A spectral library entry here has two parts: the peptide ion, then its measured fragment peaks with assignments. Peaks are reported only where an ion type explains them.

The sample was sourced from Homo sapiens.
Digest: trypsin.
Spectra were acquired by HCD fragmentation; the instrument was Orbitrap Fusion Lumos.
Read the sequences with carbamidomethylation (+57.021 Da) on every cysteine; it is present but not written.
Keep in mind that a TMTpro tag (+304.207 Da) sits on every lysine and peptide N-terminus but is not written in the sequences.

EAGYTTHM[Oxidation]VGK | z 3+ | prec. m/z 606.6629
110.071|18.9 imm. H
305.214|12.0 intact tag
434.256|4.9 b1
446.253|4.5 y5 2+
451.320|100.0 y1
508.341|16.4 y2
532.770|7.5 b7 2+
562.314|6.3 b3
585.329|8.6 prec-CH4SO 3+
690.447|14.8 y4-CH4SO
725.380|5.2 b4
826.426|7.6 b5
909.463|7.0 b6-H2O
927.473|14.0 b6
Confidence in the match: very strong

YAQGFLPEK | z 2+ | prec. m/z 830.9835
136.076|1.9 imm. Y
305.214|13.3 intact tag
440.283|11.5 a1
451.320|18.1 y1
468.278|20.8 b1
539.315|15.2 b2
580.363|4.8 y2
639.379|3.7 a3
667.374|15.9 b3
677.416|100.0 y3
724.395|13.2 b4
790.499|16.7 y4
821.975|3.6 prec-H2O 2+
822.470|5.4 prec-NH3 2+
843.469|14.3 a5
871.464|40.4 b5
937.569|3.0 y5
956.552|9.2 a6
984.548|50.0 b6
994.589|18.2 y6
1104.637|1.9 y7-H2O
1105.624|2.8 y7-NH3
1122.651|4.0 y7
1193.685|8.1 y8
1210.636|6.0 b8
Confidence in the match: very strong

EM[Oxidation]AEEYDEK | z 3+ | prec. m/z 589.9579
136.075|100.0 imm. Y
173.092|4.3 internal-AE-CO
201.086|13.3 internal-AE
217.081|7.0 internal-DE-CO
241.081|13.9 internal-EE-H2O
245.076|8.1 internal-DE
251.102|7.5 internal-YD-CO
259.092|9.5 internal-EE
279.097|14.5 internal-YD
281.679|8.6 y2-H2O 2+
305.214|16.1 intact tag
330.129|4.2 internal-AEE
434.257|47.6 b1
451.319|96.4 y1
517.293|12.2 b2-CH4SO
562.352|23.0 y2-H2O
580.362|70.9 y2
581.292|82.9 b2
588.331|13.5 b3-CH4SO
624.333|15.8 a3
652.329|71.7 b3
677.378|10.4 y3-H2O
695.388|81.9 y3
717.373|23.3 b4-CH4SO
753.376|7.2 a4
781.371|52.6 b4
846.415|28.3 b5-CH4SO
858.451|29.5 y4
882.418|10.5 a5
892.402|5.0 b5-H2O
910.413|70.5 b5
969.484|5.8 y5-H2O
987.493|10.3 y5
Confidence in the match: very strong

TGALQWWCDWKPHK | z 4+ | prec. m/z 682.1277
110.071|6.0 imm. H
159.092|100.0 imm. W
235.119|6.5 internal-PH
294.693|15.3 y2 2+
305.214|20.0 intact tag
343.220|15.6 y3 2+
406.263|7.8 b1
451.321|44.5 y1
463.285|9.5 b2
506.327|6.3 a3
534.322|62.0 b3
559.371|12.5 y4 2+
588.379|15.8 y2
588.989|4.1 y8 3+
647.404|37.9 b4
652.411|15.3 y5 2+
685.432|75.1 y3
709.925|9.8 y6 2+
734.417|7.3 internal-DWK
747.470|7.3 a5
775.464|77.5 b5
789.940|22.8 y7 2+
882.980|13.2 y8 2+
883.480|17.0 y8 2+ iso1
894.446|12.5 internal-CDWK
933.549|7.3 a6
961.543|18.9 b6
976.019|7.5 y9 2+
976.521|10.0 y9 2+ iso1
1021.034|5.0 b11 2+
1021.536|6.9 b11 2+ iso1
1147.621|4.3 b7
1422.683|5.4 b9
Confidence in the match: very strong